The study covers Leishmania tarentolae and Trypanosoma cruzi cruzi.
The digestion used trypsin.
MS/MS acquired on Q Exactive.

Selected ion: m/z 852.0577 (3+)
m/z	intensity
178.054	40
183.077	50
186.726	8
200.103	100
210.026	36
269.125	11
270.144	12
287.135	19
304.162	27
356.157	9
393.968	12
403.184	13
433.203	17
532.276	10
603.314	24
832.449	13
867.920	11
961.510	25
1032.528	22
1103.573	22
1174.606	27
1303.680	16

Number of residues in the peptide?
It contains 24 residues.

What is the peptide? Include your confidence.
  AQSSLDSMSTNEEAAAETKAVEER | 99%

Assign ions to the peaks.
183.077 b2-NH3 | 200.103 b2 | 269.125 b3-H2O | 287.135 b3 | 304.162 y2 | 356.157 b4-H2O | 403.184 int SSLD | 433.203 y3 | 532.276 y4 | 603.314 y5 | 832.449 y7 | 867.920 y16 2+ | 961.510 y8 | 1032.528 y9 | 1103.573 y10 | 1174.606 y11

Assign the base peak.
Ion: b2. m/z: 200.103. Corresponds to the first 2 residues (AQ), charge 1+.